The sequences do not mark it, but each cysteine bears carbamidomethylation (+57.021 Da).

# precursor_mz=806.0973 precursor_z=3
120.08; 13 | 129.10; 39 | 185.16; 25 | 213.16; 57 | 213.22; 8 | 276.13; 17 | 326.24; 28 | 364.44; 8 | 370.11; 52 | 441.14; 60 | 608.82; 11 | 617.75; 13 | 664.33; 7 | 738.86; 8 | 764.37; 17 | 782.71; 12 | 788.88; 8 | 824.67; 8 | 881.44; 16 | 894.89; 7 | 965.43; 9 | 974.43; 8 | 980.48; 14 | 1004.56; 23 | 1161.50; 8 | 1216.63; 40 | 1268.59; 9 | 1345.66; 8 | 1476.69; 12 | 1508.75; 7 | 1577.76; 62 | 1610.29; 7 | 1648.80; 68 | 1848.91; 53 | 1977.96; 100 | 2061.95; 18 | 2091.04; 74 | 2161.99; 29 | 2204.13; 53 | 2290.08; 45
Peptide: VLLIESLATMEPDSR[+10.0083]PELQEK[+8.0142]
Match confidence: 0.99
Elemental formula: C92[13C]12H176N20[15N]6O36S
Monoisotopic mass: 2415.2686 Da
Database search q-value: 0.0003
Source protein: Proteasome adapter and scaffold protein ECM29 (ECPAS, Q5VYK3)
Residues: 1813-1833
Taxon: Homo sapiens
Observed mass: 2415.270 Da
Order taken from the database: V1-L2, P12-D13, S14-K21
Peaks accounted for:
120.08; 13 [unassigned] | 129.10; 39 [unassigned] | 185.16; 25 [a2] | 213.16; 57 [b2] | 213.22; 8 [unassigned] | 276.13; 17 [unassigned] | 326.24; 28 [b3] | 364.44; 8 [unassigned] | 370.11; 52 [unassigned] | 441.14; 60 [unassigned] | 608.82; 11 [y10^2] | 617.75; 13 [unassigned] | 664.33; 7 [y11-H2O^2] | 738.86; 8 [y12^2] | 764.37; 17 [unassigned] | 782.71; 12 [unassigned] | 788.88; 8 [unassigned] | 824.67; 8 [unassigned] | 881.44; 16 [y15^2] | 894.89; 7 [unassigned] | 965.43; 9 [unassigned] | 974.43; 8 [unassigned] | 980.48; 14 [y17-H2O^2] | 1004.56; 23 [y8] | 1161.50; 8 [unassigned] | 1216.63; 40 [y10] | 1268.59; 9 [unassigned] | 1345.66; 8 [y11] | 1476.69; 12 [unassigned] | 1508.75; 7 [unassigned] | 1577.76; 62 [y13] | 1610.29; 7 [unassigned] | 1648.80; 68 [y14] | 1848.91; 53 [y16] | 1977.96; 100 [y17] | 2061.95; 18 [unassigned] | 2091.04; 74 [y18] | 2161.99; 29 [unassigned] | 2204.13; 53 [y19] | 2290.08; 45 [unassigned]

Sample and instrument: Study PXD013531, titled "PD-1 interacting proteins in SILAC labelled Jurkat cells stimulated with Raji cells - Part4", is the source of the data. The sample material stems from Homo sapiens. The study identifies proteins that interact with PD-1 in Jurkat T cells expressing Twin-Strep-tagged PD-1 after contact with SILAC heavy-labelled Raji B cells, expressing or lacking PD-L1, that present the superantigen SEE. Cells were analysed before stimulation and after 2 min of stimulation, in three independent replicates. Cleaved with trypsin. The spectra were recorded on Orbitrap Fusion Lumos. The software merged each recognised isotope cluster into one peak at charge 1.